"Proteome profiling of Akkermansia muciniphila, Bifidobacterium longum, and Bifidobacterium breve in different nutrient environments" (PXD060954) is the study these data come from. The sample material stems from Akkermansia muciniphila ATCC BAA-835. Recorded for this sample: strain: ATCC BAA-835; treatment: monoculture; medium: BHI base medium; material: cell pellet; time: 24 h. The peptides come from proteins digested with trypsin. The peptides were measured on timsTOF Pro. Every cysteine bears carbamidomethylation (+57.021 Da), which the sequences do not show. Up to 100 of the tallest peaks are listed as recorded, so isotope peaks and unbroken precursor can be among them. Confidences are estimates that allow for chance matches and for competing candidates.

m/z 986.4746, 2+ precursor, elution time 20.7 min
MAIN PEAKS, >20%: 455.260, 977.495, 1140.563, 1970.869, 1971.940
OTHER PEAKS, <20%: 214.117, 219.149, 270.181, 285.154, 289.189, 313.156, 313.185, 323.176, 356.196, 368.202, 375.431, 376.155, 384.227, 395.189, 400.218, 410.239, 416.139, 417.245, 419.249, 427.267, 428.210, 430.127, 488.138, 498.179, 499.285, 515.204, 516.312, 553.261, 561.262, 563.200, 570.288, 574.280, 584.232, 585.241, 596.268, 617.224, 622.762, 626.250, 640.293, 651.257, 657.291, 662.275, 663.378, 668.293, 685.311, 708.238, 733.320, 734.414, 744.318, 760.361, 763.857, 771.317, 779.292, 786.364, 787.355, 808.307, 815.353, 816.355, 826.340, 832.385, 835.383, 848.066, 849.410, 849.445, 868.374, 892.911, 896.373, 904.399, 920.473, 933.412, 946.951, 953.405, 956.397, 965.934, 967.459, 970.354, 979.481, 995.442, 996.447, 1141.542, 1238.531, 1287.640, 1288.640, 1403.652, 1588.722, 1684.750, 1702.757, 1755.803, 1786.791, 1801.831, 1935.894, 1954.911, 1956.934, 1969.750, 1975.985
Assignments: 289.189 = y3 +AAK; 417.245 = y4 +Q; 516.312 = y5 +V; 663.378 = y6 +F; 734.414 = y7 +A; 849.445 = y8 +D; 920.473 = y9 +A; 977.495 = y10 +G; 1140.563 = y11 +Y; 1287.640 = y12 +F; 1588.722 = y15 +ADD; 1702.757 = y16 +N; 1801.831 = y17 +V; 270.181 = b3 +AVV; 384.227 = b4 +N; 455.260 = b5 +A; 570.288 = b6 +D; 685.311 = b7 +D; 832.385 = b8 +F; 995.442 = b9 +Y; 1238.531 = b12 +GAD; 400.218 = y4-NH3; 499.285 = y5-NH3; 786.364 = y15-NH3^2; 1684.750 = y16-H2O; 892.911 = y17-NH3^2; 553.261 = b6-NH3; 668.293 = b7-NH3; 815.353 = b8-NH3; 427.267 = a5; 1971.940 = precursor; 214.117 = int VN; 285.154 = int VNA; 313.185 = int VVN; 416.139 = int NADD; 816.355 = b8-NH3 M+1; 996.447 = b9 M+1; 1288.640 = y12 M+1
Matches:
  AVVNADDFYGADAFVQAAK, probability 99%
PTMs: none
Calculated mass: 1970.9374 Da
Precursor mass error: -1.4 ppm
Explained intensity: 66%
Bonds covered: 15 of 18
Observed mass: 1970.935 Da